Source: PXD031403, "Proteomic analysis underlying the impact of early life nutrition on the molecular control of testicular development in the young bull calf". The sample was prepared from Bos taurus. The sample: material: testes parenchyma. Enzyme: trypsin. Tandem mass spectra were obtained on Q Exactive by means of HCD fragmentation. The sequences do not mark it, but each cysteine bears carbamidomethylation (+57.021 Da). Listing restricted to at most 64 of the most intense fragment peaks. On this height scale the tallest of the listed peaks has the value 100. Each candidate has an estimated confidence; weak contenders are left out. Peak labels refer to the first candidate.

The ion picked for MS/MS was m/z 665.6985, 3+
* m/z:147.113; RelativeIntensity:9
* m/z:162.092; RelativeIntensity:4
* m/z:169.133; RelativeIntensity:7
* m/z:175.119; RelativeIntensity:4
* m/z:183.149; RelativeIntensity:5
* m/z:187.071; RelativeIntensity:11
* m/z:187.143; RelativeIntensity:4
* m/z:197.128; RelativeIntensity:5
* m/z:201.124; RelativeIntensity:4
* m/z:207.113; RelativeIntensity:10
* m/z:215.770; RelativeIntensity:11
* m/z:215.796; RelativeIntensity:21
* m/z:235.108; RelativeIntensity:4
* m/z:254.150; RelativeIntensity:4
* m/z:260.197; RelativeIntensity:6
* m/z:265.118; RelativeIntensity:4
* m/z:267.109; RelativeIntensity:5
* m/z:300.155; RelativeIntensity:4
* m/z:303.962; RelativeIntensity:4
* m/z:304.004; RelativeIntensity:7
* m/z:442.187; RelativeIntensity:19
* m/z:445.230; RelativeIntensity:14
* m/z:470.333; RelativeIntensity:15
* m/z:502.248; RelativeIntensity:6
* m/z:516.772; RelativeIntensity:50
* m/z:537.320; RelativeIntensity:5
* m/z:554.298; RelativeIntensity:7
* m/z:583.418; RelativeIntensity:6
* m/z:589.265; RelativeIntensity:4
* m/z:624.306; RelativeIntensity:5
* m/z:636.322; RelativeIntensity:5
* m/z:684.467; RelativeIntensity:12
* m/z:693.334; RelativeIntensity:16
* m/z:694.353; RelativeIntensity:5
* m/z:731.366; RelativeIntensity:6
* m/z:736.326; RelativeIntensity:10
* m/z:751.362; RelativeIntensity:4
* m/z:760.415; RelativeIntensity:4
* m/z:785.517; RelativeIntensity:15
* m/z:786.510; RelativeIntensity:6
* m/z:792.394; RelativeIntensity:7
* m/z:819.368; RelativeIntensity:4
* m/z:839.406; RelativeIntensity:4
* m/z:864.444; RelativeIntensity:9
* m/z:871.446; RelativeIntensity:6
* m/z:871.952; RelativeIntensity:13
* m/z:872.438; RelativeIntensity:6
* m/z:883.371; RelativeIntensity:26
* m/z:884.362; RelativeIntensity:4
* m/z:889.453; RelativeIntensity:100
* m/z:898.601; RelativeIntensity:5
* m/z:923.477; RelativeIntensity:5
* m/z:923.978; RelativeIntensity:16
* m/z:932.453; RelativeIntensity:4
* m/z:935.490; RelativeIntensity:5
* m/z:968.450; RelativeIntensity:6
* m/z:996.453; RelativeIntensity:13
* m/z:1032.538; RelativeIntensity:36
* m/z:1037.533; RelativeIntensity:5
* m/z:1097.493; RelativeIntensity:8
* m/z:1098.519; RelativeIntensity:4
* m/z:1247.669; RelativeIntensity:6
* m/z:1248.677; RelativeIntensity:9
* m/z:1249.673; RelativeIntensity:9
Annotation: 147.11 y1, 260.20 y2, 187.14 y3++, 470.33 y4, 583.42 y5, 684.47 y6, 785.52 y7, 898.60 y8, 267.11 b2, 624.31 b5, 839.41 b7, 968.45 b8, 1097.49 b9
Call: EHPFLTNEELTTLPIIK
Estimated probability: 99%
Modifications: none | Theoretical neutral mass: 1994.0724 Da | Backbone bonds with an ion: 12 of 16 | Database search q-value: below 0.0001 | Protein match: Tyrosine-protein phosphatase non-receptor type 13 (Q28006) | Position in protein: 2168-2184
Looks chimeric with: EGIPALDNFLDK [z=2] - 187.07 b2, 300.16 b3, 751.36 y6, 864.44 y7, 935.49 y8, 1032.54 y9